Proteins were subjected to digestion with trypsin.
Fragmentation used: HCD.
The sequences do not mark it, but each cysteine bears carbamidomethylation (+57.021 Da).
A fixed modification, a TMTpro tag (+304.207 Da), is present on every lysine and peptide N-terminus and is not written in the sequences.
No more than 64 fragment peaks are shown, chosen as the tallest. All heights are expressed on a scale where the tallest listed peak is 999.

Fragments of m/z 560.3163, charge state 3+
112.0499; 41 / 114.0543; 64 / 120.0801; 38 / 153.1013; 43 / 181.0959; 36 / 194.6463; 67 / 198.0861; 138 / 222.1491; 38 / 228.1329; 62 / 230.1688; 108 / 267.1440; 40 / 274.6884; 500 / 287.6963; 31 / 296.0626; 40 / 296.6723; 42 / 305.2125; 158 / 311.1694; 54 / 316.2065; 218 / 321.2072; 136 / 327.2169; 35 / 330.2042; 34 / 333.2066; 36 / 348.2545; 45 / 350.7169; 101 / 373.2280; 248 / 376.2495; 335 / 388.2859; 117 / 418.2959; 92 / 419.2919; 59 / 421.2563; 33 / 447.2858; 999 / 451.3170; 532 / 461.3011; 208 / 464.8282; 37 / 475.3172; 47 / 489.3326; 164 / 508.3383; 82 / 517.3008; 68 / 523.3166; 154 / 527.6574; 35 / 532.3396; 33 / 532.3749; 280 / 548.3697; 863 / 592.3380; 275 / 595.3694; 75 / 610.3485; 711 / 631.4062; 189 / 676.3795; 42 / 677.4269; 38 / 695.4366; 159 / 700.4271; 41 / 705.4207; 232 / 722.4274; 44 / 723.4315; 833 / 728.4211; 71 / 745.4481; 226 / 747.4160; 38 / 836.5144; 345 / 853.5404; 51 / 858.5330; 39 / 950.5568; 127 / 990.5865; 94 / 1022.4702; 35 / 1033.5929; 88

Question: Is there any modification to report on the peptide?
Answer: Yes; phosphorylation on T7.

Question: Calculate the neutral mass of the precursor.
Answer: By the relation M = (m/z − 1.00728) × 3, M is 1677.927 Da.

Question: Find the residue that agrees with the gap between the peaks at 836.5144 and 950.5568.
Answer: gap=114.0424; residue=asparagine (N); residue mass=114.0429

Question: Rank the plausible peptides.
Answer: AFSILNT(+79.97)PK - 99%

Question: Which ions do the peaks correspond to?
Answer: y1+ +K at 451.3170; y2+ +P at 548.3697; y2++ at 274.6884; b1+ +A at 376.2495; b2+ +F at 523.3166; b3+ +S at 610.3485; b4+ +I at 723.4315; b5+ +L at 836.5144; b6+ +N at 950.5568; y3-H3PO4+ at 631.4062; y3-H3PO4++ at 316.2065; y4-H3PO4+ at 745.4481; y4-H3PO4++ at 373.2280; y5-H3PO4+ at 858.5330; b3-H2O+ at 592.3380; b4-H2O+ at 705.4207; b7-H3PO4+ at 1033.5929; a1+ at 348.2545; a4+ at 695.4366; prec-H3PO4+++ at 527.6574; int LN at 228.1329; int NT(+79.97) at 296.0626; imm. F at 120.0801; intact tag at 305.2125

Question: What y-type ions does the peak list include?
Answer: y1 and y2.

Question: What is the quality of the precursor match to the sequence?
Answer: The theoretical value, m/z 560.3190, yields a relative error of -4.8 ppm.

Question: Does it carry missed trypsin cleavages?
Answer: There are none.

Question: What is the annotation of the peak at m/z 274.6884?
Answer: The m/z 274.6884 peak is y2++, meaning the last 2 residues (PK), charge 2+.